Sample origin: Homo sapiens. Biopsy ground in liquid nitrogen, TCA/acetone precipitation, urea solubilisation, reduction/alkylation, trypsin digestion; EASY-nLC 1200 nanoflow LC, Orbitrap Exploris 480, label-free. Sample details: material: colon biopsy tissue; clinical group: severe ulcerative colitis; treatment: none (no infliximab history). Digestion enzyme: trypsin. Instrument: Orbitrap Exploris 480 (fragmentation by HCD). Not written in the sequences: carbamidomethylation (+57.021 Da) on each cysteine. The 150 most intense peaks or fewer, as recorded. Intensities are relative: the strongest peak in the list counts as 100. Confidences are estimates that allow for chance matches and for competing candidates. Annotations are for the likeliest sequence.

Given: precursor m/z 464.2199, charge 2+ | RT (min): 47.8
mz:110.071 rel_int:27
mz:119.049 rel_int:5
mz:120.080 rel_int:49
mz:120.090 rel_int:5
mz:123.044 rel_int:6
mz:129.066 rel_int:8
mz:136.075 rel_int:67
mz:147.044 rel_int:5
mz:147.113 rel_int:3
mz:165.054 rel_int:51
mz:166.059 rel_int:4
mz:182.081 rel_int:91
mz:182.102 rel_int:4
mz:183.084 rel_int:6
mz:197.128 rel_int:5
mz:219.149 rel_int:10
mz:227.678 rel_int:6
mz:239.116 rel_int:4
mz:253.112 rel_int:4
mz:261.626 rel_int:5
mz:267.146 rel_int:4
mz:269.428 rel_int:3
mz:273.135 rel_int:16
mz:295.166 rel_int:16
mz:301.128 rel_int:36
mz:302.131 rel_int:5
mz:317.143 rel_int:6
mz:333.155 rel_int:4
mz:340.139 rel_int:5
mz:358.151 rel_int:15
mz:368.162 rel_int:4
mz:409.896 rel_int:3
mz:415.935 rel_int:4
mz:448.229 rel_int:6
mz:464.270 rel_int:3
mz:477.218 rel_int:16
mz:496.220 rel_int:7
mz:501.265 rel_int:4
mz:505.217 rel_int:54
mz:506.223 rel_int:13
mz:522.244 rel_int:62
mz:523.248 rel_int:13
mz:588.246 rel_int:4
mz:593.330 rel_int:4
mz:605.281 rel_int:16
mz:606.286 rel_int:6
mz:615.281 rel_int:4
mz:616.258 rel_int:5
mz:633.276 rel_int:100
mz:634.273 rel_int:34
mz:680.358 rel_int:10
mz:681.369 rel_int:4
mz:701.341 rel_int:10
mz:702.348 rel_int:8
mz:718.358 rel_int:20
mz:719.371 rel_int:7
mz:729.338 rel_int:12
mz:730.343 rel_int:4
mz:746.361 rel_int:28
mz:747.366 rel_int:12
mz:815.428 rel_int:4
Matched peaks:
| m/z | ion |
|---|---|
| 182.081 | y1+ +Y |
| 295.166 | y2+ +L |
| 301.128 | b2+ +HY |
| 358.151 | b3+ +G |
| 505.217 | b4+ +F |
| 253.112 | b4++ |
| 633.276 | b5+ +Q |
| 317.143 | b5++ |
| 746.361 | b6+ +L |
| 340.139 | b3-H2O+ |
| 616.258 | b5-NH3+ |
| 729.338 | b6-NH3+ |
| 273.135 | a2+ |
| 605.281 | a5+ |
| 333.155 | internal GFQ |
| 368.162 | internal YGF |
| 496.220 | internal YGFQ |
| 110.071 | immonium H |
| 120.080 | immonium F |
| 136.075 | immonium Y |
| 183.084 | y1+ isotope |
| 302.131 | b2+ isotope |
| 506.223 | b4+ isotope |
| 606.286 | a5+ isotope |
| 730.343 | b6-NH3+ isotope |
| 747.366 | b6+ isotope |
Best candidate: HYGFQLY
ID confidence: 0.95
Theoretical neutral mass: 926.4287 Da; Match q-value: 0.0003; Neutral mass: 926.425 Da; Residues the ladder does not order: H1-Y2